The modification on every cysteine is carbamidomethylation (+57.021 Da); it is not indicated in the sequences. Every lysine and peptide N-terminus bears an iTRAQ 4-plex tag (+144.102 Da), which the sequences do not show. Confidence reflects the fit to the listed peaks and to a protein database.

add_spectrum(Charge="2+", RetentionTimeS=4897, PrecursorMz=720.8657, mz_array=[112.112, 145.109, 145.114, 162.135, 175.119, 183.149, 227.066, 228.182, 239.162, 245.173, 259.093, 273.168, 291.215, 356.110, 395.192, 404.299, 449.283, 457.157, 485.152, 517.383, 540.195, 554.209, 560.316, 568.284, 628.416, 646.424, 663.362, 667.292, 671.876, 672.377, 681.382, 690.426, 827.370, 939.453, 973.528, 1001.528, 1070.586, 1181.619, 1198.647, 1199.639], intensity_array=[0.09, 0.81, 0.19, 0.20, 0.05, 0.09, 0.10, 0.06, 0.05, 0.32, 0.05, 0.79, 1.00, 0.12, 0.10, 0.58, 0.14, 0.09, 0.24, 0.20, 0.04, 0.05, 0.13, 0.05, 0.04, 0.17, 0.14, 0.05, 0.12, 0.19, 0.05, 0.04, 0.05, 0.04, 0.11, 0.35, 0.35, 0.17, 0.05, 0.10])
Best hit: QPS[+79.9663]EEEIIK [0.99]
PTMs: phosphorylation on S3
Elemental formula: C54[13C]6H102N13[15N]2O23P
Calculated mass: 1439.7153 Da
Mass error: +1.1 ppm
Bond coverage: 5 of 8
Protein match: Astrocytic phosphoprotein PEA-15 (Pea15, Q62048)
Protein positions: 114-122
Protein's organism: Mus musculus
Residues whose order the peaks leave open: P2-E5
Fragment ions:
291.215 → y1
404.299 → y2
517.383 → y3
646.424 → y4
273.168 → b1
628.416 → y4-H2O
973.528 → y7-H3PO4
1070.586 → y8-H3PO4
568.284 → b4-H3PO4
939.453 → b7-H3PO4
245.173 → a1
671.876 → precursor-H3PO4^2
259.093 → internal EE
145.109 → whole tag
672.377 → precursor-H3PO4^2 isotope

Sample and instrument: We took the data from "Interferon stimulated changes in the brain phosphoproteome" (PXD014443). Material from Mus musculus was analysed. Sample conditions: material: primary astrocytes; extract: singly phosphorylated peptides; fraction: 2. Digest: trypsin. Acquisition was done on Q Exactive.